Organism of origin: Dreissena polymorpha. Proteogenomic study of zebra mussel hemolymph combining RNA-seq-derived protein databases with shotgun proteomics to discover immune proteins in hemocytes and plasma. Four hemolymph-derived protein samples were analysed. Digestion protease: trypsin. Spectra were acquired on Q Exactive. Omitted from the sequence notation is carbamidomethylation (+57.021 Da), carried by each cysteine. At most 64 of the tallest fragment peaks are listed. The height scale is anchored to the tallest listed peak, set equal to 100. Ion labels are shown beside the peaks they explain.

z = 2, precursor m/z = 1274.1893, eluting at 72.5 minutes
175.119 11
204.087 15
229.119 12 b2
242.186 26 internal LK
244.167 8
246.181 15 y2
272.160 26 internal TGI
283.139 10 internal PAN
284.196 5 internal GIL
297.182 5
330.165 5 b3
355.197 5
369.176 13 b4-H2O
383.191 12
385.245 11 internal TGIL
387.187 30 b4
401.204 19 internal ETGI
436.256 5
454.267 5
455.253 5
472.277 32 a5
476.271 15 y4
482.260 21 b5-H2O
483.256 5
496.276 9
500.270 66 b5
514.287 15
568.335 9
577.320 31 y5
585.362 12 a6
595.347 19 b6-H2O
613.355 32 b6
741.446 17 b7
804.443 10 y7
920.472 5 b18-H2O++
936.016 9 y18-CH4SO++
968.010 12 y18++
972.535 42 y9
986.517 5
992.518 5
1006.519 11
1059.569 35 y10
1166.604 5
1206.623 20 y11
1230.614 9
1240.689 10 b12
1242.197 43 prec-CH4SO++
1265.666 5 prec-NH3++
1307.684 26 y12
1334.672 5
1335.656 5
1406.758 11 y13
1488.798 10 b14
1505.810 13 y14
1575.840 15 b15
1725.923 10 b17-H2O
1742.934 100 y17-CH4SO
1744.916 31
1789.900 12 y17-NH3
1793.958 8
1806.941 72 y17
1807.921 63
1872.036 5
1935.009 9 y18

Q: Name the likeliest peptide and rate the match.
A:
* VETGILKPGM(ox)VVTFSPANITTEVK (prob. 0.99)

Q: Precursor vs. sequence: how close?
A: A theoretical m/z of 1274.1906 puts the error at -1.0 ppm.

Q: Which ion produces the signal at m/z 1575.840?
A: Peak at m/z 1575.840, assigned b15: the first 15 residues (VETGILKPGMVVTFS), charge 1+.